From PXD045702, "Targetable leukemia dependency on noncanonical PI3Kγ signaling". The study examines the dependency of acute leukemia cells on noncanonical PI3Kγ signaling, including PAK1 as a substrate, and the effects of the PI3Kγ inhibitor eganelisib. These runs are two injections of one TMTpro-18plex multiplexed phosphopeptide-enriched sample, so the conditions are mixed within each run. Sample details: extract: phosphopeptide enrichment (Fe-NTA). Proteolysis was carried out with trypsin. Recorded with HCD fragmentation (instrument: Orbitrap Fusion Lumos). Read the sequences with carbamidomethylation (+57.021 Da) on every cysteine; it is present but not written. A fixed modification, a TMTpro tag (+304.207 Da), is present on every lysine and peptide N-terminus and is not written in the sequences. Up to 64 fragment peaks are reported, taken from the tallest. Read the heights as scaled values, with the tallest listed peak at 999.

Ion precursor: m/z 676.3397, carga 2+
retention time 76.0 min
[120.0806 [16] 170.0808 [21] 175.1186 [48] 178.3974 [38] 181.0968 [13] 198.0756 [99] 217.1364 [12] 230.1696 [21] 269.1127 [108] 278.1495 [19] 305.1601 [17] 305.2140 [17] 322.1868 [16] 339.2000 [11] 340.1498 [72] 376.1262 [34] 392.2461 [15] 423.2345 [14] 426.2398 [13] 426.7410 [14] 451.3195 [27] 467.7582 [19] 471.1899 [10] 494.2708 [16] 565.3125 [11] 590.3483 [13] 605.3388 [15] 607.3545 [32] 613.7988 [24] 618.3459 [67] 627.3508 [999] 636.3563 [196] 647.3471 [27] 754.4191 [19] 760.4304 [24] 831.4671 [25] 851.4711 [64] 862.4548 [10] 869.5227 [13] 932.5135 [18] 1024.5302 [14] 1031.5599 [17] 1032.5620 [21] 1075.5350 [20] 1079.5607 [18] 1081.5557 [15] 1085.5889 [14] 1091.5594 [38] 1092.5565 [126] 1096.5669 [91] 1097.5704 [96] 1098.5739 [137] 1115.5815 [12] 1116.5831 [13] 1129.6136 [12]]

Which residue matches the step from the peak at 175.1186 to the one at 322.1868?
It works out to 147.0682, which fits phenylalanine (F) (residue mass 147.0684).

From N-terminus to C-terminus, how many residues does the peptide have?
8 residues.

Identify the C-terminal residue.
R = arginine.

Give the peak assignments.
{"175.1186": "y1 +R", "322.1868": "y2 +F", "423.2345": "y3 +T", "494.2708": "y4 +A", "607.3545": "y5 +L", "392.2461": "b1 +S", "305.1601": "y2-NH3", "862.4548": "y7-H3PO4", "647.3471": "b3-H3PO4", "760.4304": "b4-H3PO4", "831.4671": "b5-H3PO4", "932.5135": "b6-H3PO4", "627.3508": "parent-H3PO4++", "120.0806": "imm(F)", "305.2140": "tag ion"}

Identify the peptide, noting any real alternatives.
#1 SWS[Phospho]LATFR: 98%

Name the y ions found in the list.
y1, y2, y3, y4 and y5.

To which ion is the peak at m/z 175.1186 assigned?
m/z 175.1186 is labelled y1, which refers to the last residue (R), charge 1+.